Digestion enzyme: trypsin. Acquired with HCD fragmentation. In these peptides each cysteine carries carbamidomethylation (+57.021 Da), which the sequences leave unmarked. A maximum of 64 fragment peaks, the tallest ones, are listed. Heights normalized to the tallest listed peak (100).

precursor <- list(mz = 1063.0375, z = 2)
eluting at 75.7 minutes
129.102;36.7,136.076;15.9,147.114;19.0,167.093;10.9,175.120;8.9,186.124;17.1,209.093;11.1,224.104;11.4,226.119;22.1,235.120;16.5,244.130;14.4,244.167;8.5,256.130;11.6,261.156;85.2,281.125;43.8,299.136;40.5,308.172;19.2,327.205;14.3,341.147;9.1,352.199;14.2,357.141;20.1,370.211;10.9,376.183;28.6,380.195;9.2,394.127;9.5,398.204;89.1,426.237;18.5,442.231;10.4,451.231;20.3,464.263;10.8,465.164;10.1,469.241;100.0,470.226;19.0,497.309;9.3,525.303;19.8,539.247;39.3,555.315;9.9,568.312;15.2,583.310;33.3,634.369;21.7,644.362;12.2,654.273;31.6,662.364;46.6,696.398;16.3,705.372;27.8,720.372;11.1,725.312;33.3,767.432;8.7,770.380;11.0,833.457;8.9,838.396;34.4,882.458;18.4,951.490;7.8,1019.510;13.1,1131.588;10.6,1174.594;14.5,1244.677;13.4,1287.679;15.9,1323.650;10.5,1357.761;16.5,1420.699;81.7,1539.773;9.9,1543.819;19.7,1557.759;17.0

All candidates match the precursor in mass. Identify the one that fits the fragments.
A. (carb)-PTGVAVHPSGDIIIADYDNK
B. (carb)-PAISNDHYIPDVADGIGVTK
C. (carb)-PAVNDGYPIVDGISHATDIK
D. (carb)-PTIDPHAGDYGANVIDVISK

Choice A, (carb)-PTGVAVHPSGDIIIADYDNK.

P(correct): 99%
Peak assignments: 129.102 is y1-H2O, 136.076 is Imm-Y, 147.114 is y1, 224.104 is b2-H2O, 235.120 is int(HP), 244.130 is y2-NH3, 261.156 is y2, 281.125 is b3-H2O, 299.136 is b3, 308.172 is int(AVH), 327.205 is int(GVAV), 357.141 is int(PSGD), 370.211 is a4, 376.183 is y3, 380.195 is b4-H2O, 394.127 is int(DYD), 398.204 is b4, 451.231 is b5-H2O, 465.164 is int(ADYD), 469.241 is b5, 470.226 is int(PSGDI), 539.247 is y4, 568.312 is b6, 583.310 is int(PSGDII), 654.273 is y5, 705.372 is b7, 725.312 is y6, 770.380 is y14-H2O++, 838.396 is y7, 951.490 is y8, 1174.594 is b12, 1287.679 is b13, 1323.650 is y12, 1420.699 is y13, 1557.759 is y14